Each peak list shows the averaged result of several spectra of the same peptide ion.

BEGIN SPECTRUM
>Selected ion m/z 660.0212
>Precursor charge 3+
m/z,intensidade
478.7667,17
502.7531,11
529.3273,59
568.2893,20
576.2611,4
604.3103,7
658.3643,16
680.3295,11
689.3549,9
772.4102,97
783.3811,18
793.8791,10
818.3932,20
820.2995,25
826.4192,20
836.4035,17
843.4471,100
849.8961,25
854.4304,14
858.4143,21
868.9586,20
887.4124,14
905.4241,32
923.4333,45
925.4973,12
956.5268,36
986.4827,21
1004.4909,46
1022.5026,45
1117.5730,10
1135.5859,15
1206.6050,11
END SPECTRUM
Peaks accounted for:
529.3273 y5
658.3643 y6
772.4102 y7
843.4471 y8
956.5268 y9
478.7667 y9²⁺
836.4035 b7
923.4333 b8
1022.5026 b9
1135.5859 b10
568.2893 b10²⁺
826.4192 y8-NH3
689.3549 b6-H2O
818.3932 b7-H2O
905.4241 b8-H2O
1004.4909 b9-H2O
502.7531 b9-H2O²⁺
1117.5730 b10-H2O
858.4143 b16-NH3²⁺
Interpretation: ELVDHLESVLANEPVSVK
Assignment confidence: fairly high
Order taken from the database: E1-E7, P14-K18

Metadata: This one is from Zea mays. MS/MS fragmentation: CID.